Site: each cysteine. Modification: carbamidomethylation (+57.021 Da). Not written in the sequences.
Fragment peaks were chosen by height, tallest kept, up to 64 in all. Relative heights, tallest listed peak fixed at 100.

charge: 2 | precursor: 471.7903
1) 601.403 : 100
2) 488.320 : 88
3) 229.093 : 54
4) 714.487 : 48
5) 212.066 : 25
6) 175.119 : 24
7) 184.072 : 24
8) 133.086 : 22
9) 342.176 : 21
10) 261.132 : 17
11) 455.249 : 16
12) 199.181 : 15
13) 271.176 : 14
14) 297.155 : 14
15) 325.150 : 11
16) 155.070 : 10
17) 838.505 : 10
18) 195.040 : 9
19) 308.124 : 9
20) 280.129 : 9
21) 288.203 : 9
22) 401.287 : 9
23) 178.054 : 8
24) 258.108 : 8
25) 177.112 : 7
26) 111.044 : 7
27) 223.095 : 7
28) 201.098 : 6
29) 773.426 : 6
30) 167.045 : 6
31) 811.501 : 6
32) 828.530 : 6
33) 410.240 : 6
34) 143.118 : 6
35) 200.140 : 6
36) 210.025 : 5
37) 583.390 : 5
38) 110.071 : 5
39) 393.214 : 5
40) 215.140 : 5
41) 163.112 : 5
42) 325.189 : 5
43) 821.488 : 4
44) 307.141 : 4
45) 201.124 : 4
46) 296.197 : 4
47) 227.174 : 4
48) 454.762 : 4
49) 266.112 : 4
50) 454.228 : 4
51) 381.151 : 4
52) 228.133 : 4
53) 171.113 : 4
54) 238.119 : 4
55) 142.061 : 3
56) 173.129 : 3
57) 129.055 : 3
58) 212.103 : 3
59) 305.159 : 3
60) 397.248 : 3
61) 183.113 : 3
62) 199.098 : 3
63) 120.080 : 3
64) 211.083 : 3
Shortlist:
1. NNLLSIIR, probability 0.90
2. NNLLSILR, probability 0.10
The sequence fits with Ile and with Leu.
Molecular formula: C41H75N13O12; Theoretical neutral mass: 941.5658 Da; Error: +0.2 ppm; Explained intensity: 62%; Backbone bonds with an ion: 7 of 7; Precursor neutral mass: 941.566 Da
Marked peaks under the best match: {"175.119": "y1", "288.203": "y2", "401.287": "y3", "488.320": "y4", "601.403": "y5", "714.487": "y6", "828.530": "y7", "229.093": "b2", "342.176": "b3", "271.176": "y2-17", "583.390": "y5-18", "811.501": "y7-17", "211.083": "b2-18", "212.066": "b2-17", "325.150": "b3-17", "201.098": "a2", "173.129": "internal LS-28", "183.113": "internal LS-18", "199.181": "internal LL-28", "200.140": "internal NL-28", "201.124": "internal LS", "227.174": "internal LL", "228.133": "internal NL"}

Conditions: Proteolysis: trypsin. Setup: Q Exactive, HCD.